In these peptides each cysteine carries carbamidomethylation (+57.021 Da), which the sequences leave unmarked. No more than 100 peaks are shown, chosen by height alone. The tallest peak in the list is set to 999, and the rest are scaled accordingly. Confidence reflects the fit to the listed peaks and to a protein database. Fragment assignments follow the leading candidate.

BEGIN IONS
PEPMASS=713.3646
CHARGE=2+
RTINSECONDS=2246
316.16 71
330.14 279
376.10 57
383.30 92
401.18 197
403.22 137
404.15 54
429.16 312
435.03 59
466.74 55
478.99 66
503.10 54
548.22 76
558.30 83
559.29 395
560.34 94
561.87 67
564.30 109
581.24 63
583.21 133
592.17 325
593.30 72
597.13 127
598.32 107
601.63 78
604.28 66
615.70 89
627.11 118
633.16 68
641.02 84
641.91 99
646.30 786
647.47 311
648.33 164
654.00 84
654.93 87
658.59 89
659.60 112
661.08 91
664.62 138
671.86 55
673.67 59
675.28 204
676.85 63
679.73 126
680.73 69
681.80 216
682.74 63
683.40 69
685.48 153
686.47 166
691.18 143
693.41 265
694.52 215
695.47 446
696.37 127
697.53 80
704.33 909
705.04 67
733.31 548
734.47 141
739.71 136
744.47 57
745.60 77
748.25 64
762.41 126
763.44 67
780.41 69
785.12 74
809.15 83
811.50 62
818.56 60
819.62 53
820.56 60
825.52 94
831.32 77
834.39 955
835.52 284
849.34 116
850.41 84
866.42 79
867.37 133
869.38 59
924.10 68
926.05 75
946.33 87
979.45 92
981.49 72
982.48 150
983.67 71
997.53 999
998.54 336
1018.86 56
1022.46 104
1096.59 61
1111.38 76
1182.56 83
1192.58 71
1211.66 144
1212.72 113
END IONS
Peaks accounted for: 559.29 = y5; 646.30 = y6 +S; 733.31 = y7 +S; 834.39 = y8 +T; 997.53 = y9 +Y; 1096.59 = y10 +V; 1211.66 = y11 +D; 330.14 = b3 +LTD; 429.16 = b4 +V; 592.17 = b5 +Y; 693.41 = b6 +T; 780.41 = b7 +S; 867.37 = b8 +S; 979.45 = y9-H2O; 675.28 = b6-H2O; 762.41 = b7-H2O; 849.34 = b8-H2O; 946.33 = b9-H2O; 401.18 = a4; 564.30 = a5; 704.33 = precursor-H2O^2; 560.34 = y5 M+1; 593.30 = b5 M+1; 647.47 = y6 M+1; 734.47 = y7 M+1; 763.44 = b7-H2O M+1; 835.52 = y8 M+1; 998.54 = y9 M+1; 1212.72 = y11 M+1
Top candidate: LTDVYTSSPSLSR
Confidence: secure
Other possibilities: n/a
Mods: none | Calculated mass: 1424.7147 Da | Share of listed intensity explained: 56% | Cleavages seen: 7 of 12 | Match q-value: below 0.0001 | Protein match: Chromosome 33 C3orf52 homolog (C33H3orf52, A0A8P0TCX2) | Protein positions: 133-145 | Organism: Canis lupus | Precursor neutral mass: 1424.715 Da | Order not shown by the fragments: L1-T2, P9-R13

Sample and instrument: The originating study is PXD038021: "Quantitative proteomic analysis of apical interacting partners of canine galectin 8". Biological source: Canis lupus familiaris. The peptides result from digestion with trypsin. The spectra come from LTQ Orbitrap Elite, and fragmentation was by CID. Fragments were measured at unit resolution, so match them within 0.5 m/z.